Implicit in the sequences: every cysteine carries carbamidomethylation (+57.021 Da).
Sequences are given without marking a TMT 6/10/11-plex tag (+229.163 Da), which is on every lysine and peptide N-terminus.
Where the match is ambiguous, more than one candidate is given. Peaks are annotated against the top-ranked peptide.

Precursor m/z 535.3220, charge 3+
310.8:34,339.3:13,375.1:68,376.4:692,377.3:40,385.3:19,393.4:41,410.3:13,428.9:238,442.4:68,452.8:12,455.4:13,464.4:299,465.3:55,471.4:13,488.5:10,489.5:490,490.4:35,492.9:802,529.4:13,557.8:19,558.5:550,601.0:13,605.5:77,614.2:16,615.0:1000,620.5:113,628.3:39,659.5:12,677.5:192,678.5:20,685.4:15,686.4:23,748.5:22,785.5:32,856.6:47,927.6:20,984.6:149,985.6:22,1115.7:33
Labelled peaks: 376.4 y1 +K; 489.5 y2 +I; 620.5 y3 +M; 310.8 y3^2; 677.5 y4 +G; 748.5 y5 +A; 375.1 y5^2; 686.4 b4; 785.5 b5 +V; 393.4 b5^2; 856.6 b6 +A; 428.9 b6^2; 927.6 b7 +A; 464.4 b7^2; 984.6 b8 +G; 492.9 b8^2; 1115.7 b9 +M; 558.5 b9^2; 615.0 b10^2 +I; 377.3 y1 M+1; 490.4 y2 M+1; 678.5 y4 M+1; 985.6 b8 M+1
Possible identities:
#1 EVLDVAAGMIK | secure, 99%
Mods: only the fixed ones; Calculated monoisotopic mass: 1602.9421 Da; Protein match: Methionine aminopeptidase 1 (METAP1, P53582); Protein positions: 148-158; Neutral mass: 1602.944 Da; Order not fixed by the main ion series: E1-D4

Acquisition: The origin of the sample is Homo sapiens. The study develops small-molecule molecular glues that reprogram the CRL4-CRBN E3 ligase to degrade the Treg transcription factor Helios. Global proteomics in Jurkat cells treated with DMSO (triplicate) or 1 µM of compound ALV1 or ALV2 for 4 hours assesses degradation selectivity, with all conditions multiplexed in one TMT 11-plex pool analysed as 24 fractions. Proteins were subjected to digestion with trypsin. Data were collected with CID fragmentation on Orbitrap Fusion Lumos. Fragments were measured at unit resolution, so match them within 0.5 m/z.